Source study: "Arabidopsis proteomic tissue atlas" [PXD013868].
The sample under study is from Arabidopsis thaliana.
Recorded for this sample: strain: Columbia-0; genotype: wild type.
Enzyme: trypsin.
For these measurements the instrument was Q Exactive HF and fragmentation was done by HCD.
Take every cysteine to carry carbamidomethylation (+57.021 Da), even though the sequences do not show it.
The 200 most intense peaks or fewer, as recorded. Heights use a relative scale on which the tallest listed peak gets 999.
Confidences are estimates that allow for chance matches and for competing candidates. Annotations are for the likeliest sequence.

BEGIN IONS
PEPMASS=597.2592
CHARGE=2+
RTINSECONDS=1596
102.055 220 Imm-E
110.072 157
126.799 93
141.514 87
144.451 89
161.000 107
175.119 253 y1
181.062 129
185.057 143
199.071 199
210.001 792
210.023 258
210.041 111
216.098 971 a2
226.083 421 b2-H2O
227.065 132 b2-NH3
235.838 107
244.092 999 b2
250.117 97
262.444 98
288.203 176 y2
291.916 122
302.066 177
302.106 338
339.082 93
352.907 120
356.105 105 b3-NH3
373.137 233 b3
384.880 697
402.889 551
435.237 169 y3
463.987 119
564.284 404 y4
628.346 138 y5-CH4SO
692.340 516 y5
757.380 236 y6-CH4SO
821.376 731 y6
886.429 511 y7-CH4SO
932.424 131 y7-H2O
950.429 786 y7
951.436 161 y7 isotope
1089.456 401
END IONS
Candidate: NEEEQEM[+15.9949]LR
Probability: 0.99
Calculated mass: 1192.5030 Da; Intensity explained: 59%; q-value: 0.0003; Precursor neutral mass: 1192.504 Da